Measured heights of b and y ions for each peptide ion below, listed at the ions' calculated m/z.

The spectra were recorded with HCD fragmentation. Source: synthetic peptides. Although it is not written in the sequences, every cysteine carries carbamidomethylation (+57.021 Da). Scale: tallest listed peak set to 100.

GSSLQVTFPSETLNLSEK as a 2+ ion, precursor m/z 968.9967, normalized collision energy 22
147.113 3 y1
345.177 5 b4
363.187 4 y3
473.235 7 b5
476.271 2 y4
572.304 18 b6
590.314 4 y5
673.352 11 b7
796.912 7 y14²⁺
804.446 5 y7
820.420 25 b8
853.454 2 y15²⁺
896.970 1 y16²⁺
933.489 2 y8
1020.521 3 y9
1117.573 100 y10
1133.547 1 b11
1264.642 33 y11
1347.679 2 b13
1365.690 53 y12
1464.758 21 y13
1574.806 2 b15
1592.817 6 y14
1790.881 1 b17

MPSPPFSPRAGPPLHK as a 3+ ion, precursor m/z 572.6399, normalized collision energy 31
147.113 4 y1
229.101 8 b2
284.172 9 y2
316.133 13 b3
530.307 1 y10²⁺
603.841 7 y11²⁺
652.367 48 y12²⁺
700.893 100 y13²⁺
716.874 3 b14²⁺
744.410 52 y14²⁺
792.936 37 y15²⁺
972.574 3 y9
1206.674 2 y11
1303.727 6 y12

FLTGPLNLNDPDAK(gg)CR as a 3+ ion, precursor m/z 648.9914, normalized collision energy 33
175.119 7 y1
261.160 45 b2
324.666 2 y4²⁺
335.150 20 y2
362.207 7 b3
419.229 4 b4
430.706 68 y6²⁺
488.219 4 y7²⁺
516.282 2 b5
545.241 2 y8²⁺
577.287 16 y3
601.783 3 y9²⁺
629.366 2 b6
648.325 38 y4
658.804 5 y10²⁺
715.346 1 y11²⁺
743.409 3 b7
763.352 20 y5
763.873 17 y12²⁺
792.383 9 y13²⁺
842.907 10 y14²⁺
856.493 2 b8
860.404 100 y6
975.431 22 y7
1089.474 33 y8
1202.558 13 y9
1316.601 11 y10
1429.685 2 y11

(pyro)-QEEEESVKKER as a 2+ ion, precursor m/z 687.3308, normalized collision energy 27
175.119 67 y1
241.082 35 b2
304.162 41 y2
370.124 45 b3
373.730 21 y6²⁺
432.257 84 y3
438.251 65 y7²⁺
499.167 48 b4
502.772 68 y8²⁺
560.352 97 y4
567.293 57 y9²⁺
628.210 31 b5
659.420 38 y5
715.242 14 b6
746.452 100 y6
875.495 36 y7
1004.537 14 y8
1070.500 18 b9
1199.543 33 b10